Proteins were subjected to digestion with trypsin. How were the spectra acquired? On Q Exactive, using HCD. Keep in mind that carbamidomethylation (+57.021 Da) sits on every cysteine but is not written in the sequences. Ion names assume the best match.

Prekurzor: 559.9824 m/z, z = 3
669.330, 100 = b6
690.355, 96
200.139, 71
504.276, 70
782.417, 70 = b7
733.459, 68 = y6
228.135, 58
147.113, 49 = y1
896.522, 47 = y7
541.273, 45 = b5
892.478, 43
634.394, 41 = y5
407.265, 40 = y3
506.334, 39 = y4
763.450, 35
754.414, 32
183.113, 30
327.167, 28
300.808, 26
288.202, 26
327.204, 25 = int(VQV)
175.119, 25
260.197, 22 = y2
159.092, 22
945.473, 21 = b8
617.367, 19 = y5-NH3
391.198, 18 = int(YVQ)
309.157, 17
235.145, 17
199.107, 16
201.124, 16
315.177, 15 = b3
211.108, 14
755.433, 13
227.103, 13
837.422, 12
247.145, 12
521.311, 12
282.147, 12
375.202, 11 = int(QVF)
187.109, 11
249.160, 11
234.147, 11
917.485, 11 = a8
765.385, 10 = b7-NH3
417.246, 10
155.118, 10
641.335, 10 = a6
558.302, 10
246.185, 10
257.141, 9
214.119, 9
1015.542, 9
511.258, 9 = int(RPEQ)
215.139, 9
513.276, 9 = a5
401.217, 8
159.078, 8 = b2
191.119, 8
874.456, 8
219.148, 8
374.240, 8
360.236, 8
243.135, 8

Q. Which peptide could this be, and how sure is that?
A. GTRPEQLYVQVFLK 0.99